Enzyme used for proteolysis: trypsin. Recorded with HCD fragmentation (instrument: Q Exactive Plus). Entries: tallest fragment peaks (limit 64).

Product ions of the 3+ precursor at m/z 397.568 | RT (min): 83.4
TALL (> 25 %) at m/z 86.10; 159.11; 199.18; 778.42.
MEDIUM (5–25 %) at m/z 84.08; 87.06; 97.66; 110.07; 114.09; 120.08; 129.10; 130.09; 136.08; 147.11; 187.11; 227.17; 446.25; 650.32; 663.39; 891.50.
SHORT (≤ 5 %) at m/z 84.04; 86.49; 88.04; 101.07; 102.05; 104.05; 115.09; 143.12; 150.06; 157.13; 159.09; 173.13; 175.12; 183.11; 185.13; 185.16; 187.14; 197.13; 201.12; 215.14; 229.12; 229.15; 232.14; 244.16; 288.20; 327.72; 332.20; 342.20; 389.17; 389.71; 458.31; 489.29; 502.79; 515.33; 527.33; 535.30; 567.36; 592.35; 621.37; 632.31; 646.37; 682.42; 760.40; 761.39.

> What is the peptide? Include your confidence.
SVLLDAFRAAK [high]

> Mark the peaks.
{"84.08": "Imm-K-NH3", "86.10": "Imm-L/I", "88.04": "Imm-D", "120.08": "Imm-F", "129.10": "y1-H2O", "130.09": "y1-NH3", "147.11": "y1", "159.11": "a2", "187.11": "b2", "199.18": "internal LL-CO", "201.12": "y2-NH3", "227.17": "internal LL", "229.12": "internal LD", "332.20": "y6^2", "342.20": "internal LLD", "389.71": "y7^2", "446.25": "y8^2", "502.79": "y9^2", "592.35": "y5", "646.37": "y6-NH3", "663.39": "y6", "760.40": "y7-H2O", "761.39": "y7-NH3", "778.42": "y7", "891.50": "y8"}